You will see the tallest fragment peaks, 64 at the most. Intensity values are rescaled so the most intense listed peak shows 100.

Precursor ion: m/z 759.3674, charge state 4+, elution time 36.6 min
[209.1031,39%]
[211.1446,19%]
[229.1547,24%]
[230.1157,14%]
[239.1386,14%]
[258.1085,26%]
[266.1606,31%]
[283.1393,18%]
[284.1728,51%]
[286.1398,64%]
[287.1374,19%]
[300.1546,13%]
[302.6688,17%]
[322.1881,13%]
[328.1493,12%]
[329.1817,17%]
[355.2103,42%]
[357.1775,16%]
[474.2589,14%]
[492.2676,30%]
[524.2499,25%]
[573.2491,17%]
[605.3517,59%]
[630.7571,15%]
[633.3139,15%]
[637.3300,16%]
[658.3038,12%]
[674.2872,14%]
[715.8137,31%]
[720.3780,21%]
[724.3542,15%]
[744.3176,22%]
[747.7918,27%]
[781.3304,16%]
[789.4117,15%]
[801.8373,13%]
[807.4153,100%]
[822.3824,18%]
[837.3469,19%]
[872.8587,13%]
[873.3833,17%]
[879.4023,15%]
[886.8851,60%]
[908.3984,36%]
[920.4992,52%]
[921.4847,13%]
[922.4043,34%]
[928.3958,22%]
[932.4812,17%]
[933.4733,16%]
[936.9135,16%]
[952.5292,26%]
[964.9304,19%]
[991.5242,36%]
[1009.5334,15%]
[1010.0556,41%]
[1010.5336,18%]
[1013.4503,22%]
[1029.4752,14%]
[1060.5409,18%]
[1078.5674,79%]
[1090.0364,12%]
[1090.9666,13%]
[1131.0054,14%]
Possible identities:
  VADALTNAVAHVDDMPNALSALSDLHAHK + a potassium ion in place of a proton (+37.956 Da) (site open) (0.90)
Precursor neutral mass: 3033.440 Da
Peak labels: 284.17 [y2] | 355.21 [y3] | 492.27 [y4] | 605.35 [y5] | 720.38 [y6] | 807.42 [y7] | 920.50 [y8] | 991.52 [y9] | 1078.57 [y10] | 936.91 [y17(2+)] | 286.14 [b3] | 357.18 [b4] | 658.30 [b13(2+)] | 715.81 [b14(2+)] | 781.33 [b15(2+)] | 886.89 [b17(2+)] | 922.40 [b18(2+)] | 266.16 [y2-H2O] | 474.26 [y4-H2O] | 789.41 [y7-H2O] | 1060.54 [y10-H2O] | 928.40 [y17-NH3(2+)] | 1013.45 [b20-H2O(2+)] | 329.18 [a4] | 209.10 [AH internal] | 258.11 [ADA internal] | 283.14 [PNA internal] | 287.14 [TNA internal] | 300.15 [DAL internal] | 322.19 [LHA internal]

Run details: Cleaved with trypsin. Precursors were fragmented using HCD; instrument: Q Exactive HF.